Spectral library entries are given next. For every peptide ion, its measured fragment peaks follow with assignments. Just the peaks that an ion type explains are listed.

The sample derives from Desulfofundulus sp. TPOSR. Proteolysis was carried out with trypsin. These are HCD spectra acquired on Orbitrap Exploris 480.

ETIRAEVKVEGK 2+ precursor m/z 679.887
129.103|0.347 y1-H2O
147.114|0.100 y1
186.126|0.100 y2-H2O
204.135|0.509 y2
315.168|0.263 y3-H2O
333.179|0.382 y3
432.249|0.178 y4
504.795|0.233 b9-H2O++
513.808|0.124 b9++
560.341|0.060 y5
578.324|0.231 b10++
606.841|0.180 b11++
615.368|0.157 y11++
659.411|0.072 y6
670.885|1.000 parent-H2O++
700.369|0.155 b6
781.427|0.057 b7-H2O
799.437|0.272 b7
927.529|0.383 b8
998.605|0.138 a9
1008.598|0.170 b9-H2O
1026.598|0.412 b9
1127.655|0.057 a10
1155.646|0.471 b10
1212.679|0.096 b11
How sure: 99%

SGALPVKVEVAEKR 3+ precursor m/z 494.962
101.071|0.186 internal GA-CO
102.055|0.144 imm(E)
117.066|0.072 a2
129.067|0.030 internal GA
145.061|0.261 b2
169.134|0.140 internal PV-CO
175.119|0.058 y1
197.129|0.131 internal PV
216.098|0.535 b3
301.188|0.087 a4
303.215|0.113 y2
325.224|0.079 internal PVK
329.187|0.032 b4
423.265|0.043 y11+++
423.599|0.046 y11+++ 13C
424.295|0.059 internal PVKV
432.259|0.048 y3
479.788|0.281 y8++
503.295|0.141 y4
529.318|0.138 y9++
553.339|0.035 internal PVKVE
569.340|0.026 y10-NH3++
577.850|1.000 y10++
602.365|0.131 y5
634.395|0.148 y11++
652.406|0.032 internal PVKVEV
669.914|0.060 y12++
698.426|0.095 y13++
731.406|0.239 y6
830.477|0.278 y7
881.513|0.050 b9
958.571|0.192 y8
1057.635|0.050 y9
How sure: 99%

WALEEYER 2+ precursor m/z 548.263
102.056|0.063 imm(E)
136.076|0.128 imm(Y)
159.093|0.520 imm(W)
175.120|0.240 y1
230.130|0.288 a2
258.124|0.303 b2
467.226|0.155 y3
596.269|0.256 y4
707.302|0.075 y5-H2O
725.313|0.499 y5
838.398|1.000 y6
909.436|0.718 y7
How sure: 99%

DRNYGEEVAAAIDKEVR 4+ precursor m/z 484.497
102.056|0.835 imm(E)
136.077|1.000 imm(Y)
175.121|0.786 y1
386.180|0.644 b3
415.747|0.616 y7++
451.265|0.979 y8++
486.784|0.712 y9++
536.317|0.837 y10++
606.261|0.592 b5
735.307|0.673 b6
759.439|0.476 y6
823.424|0.666 y15-H2O++
864.357|0.580 b7
972.559|0.484 y9
How sure: 99%